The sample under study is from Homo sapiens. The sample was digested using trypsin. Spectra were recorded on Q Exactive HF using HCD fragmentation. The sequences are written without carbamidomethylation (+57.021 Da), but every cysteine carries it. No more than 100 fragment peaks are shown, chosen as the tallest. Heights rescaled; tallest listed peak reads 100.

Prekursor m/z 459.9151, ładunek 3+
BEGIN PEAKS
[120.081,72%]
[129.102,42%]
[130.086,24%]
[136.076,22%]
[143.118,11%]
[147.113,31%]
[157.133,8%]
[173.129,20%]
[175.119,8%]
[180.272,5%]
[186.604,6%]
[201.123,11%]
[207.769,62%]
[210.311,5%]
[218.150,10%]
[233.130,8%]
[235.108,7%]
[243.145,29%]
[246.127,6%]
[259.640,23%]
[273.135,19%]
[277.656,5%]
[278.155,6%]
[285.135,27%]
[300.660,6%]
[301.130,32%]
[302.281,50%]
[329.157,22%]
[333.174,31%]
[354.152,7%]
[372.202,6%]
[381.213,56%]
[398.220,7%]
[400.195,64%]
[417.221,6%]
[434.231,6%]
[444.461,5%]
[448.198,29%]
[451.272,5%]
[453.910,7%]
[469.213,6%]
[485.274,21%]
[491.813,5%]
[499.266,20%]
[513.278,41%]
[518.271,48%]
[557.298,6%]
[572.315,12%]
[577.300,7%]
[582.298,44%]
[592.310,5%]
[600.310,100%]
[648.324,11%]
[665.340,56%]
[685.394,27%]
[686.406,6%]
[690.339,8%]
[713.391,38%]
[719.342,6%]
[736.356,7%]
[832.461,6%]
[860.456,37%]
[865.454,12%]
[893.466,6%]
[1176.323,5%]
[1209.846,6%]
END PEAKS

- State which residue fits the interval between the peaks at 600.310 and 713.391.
  The residue mass of leucine or isoleucine (L/I) is 113.084, which matches the gap of 113.081.

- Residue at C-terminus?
  K = lysine.

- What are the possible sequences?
  1. GRDAISIFHYAK - very high

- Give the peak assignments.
  147.113 y1 | 218.150 y2 | 381.213 y3 | 518.271 y4 | 259.640 y4++ | 665.340 y5 | 333.174 y5++ | 865.454 y7 | 329.157 b3 | 400.195 b4 | 513.278 b5 | 600.310 b6 | 300.660 b6++ | 713.391 b7 | 860.456 b8 | 499.266 b9++ | 129.102 y1-H2O | 130.086 y1-NH3 | 201.123 y2-NH3 | 582.298 b6-H2O | 372.202 a4 | 572.315 a6 | 832.461 a8 | 453.910 precursor-H2O+++ | 235.108 internal YA | 273.135 internal HY-CO | 285.135 internal FH | 301.130 internal HY | 398.220 internal IFH | 448.198 internal FHY | 120.081 imm(F) | 136.076 imm(Y)

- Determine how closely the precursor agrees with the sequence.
  Compared with the calculated m/z (459.9140), the error amounts to +2.5 ppm.